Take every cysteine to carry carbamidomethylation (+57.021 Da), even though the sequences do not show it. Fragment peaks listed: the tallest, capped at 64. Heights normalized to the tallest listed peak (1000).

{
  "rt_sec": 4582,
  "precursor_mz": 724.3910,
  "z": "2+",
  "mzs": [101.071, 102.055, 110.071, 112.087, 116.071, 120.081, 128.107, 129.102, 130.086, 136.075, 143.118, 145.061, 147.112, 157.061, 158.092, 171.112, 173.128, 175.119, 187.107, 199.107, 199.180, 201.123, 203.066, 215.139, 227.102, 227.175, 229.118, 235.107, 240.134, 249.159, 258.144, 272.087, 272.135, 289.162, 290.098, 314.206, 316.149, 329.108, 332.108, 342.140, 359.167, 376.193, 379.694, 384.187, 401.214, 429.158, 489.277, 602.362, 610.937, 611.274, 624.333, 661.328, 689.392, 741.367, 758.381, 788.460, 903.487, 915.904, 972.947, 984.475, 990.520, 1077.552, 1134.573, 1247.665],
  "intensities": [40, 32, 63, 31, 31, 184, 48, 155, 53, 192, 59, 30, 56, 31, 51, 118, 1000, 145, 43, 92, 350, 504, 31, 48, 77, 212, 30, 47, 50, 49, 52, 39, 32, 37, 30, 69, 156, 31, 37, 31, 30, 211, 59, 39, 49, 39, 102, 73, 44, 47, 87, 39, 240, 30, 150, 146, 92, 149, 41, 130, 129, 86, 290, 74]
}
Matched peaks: [(175.119, "y1"), (289.162, "y2"), (376.193, "y3"), (489.277, "y4"), (602.362, "y5"), (689.392, "y6"), (788.460, "y7"), (903.487, "y8"), (990.520, "y9"), (1077.552, "y10"), (1134.573, "y11"), (1247.665, "y12"), (624.333, "y12²⁺"), (201.123, "b2"), (314.206, "b3"), (158.092, "y1-NH3"), (272.135, "y2-NH3"), (359.167, "y3-NH3"), (173.128, "a2"), (143.118, "internal-LG-CO"), (145.061, "internal-GS"), (171.112, "internal-LG"), (187.107, "internal-VS"), (199.180, "internal-LL-CO"), (203.066, "internal-SD"), (227.175, "internal-LL"), (240.134, "internal-LGS-H2O"), (258.144, "internal-LGS"), (272.087, "internal-SSD-H2O"), (290.098, "internal-SSD"), (112.087, "imm. R-NH3")]
Ranking: {"SLLGSSDVSLISNR": "confident"}
Theoretical neutral mass: 1446.7678 Da
Precursor error: -0.3 ppm
Share of listed intensity explained: 66%
Backbone bonds with an ion: 12 of 13
Measured neutral mass: 1446.767 Da
Residues the ladder does not order: S1-L2

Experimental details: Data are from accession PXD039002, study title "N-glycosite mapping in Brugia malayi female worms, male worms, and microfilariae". The sample under study is from Brugia malayi. Protease: trypsin. Mass spectrometer Q Exactive, fragmentation HCD.